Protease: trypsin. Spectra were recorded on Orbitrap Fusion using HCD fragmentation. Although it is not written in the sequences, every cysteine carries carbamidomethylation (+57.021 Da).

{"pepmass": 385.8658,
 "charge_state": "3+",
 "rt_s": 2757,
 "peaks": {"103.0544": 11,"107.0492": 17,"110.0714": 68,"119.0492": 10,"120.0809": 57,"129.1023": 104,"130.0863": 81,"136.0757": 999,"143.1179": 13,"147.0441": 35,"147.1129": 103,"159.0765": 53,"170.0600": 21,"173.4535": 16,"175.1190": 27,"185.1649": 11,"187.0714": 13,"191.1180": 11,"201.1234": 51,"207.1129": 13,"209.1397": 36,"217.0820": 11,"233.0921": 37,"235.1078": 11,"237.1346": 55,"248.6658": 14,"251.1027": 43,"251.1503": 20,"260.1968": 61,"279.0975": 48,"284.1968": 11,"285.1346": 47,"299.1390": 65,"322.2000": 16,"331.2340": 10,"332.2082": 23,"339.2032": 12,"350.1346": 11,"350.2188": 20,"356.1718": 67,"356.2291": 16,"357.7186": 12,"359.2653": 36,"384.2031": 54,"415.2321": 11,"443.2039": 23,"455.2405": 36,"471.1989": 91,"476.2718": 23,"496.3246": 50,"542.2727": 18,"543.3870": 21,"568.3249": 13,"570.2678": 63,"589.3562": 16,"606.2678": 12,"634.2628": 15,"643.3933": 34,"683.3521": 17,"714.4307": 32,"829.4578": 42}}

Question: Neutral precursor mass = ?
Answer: 1154.576 Da. Working: subtract the proton mass 1.00728 from the m/z, then multiply by 3.

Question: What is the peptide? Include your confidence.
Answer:
* YYDAFHVLK, firm, 99%

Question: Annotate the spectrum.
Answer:
* 110.0714 = immonium H
* 120.0809 = immonium F
* 129.1023 = y_1-H2O
* 130.0863 = y_1-NH3
* 136.0757 = immonium Y
* 147.1129 = y_1
* 159.0765 = internal DA-CO
* 187.0714 = internal DA
* 209.1397 = internal HV-CO
* 237.1346 = internal HV
* 248.6658 = y_4^2
* 251.1027 = internal YD-CO
* 260.1968 = y_2
* 279.0975 = internal YD
* 285.1346 = internal FH
* 299.1390 = a_2
* 322.2000 = y_5^2
* 350.1346 = internal YDA
* 350.2188 = internal HVL
* 356.1718 = internal AFH
* 357.7186 = y_6^2
* 359.2653 = y_3
* 384.2031 = internal FHV
* 415.2321 = y_7^2
* 455.2405 = internal AFHV
* 471.1989 = internal DAFH
* 496.3246 = y_4
* 643.3933 = y_5
* 714.4307 = y_6
* 829.4578 = y_7

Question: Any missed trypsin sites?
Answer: The peptide contains none.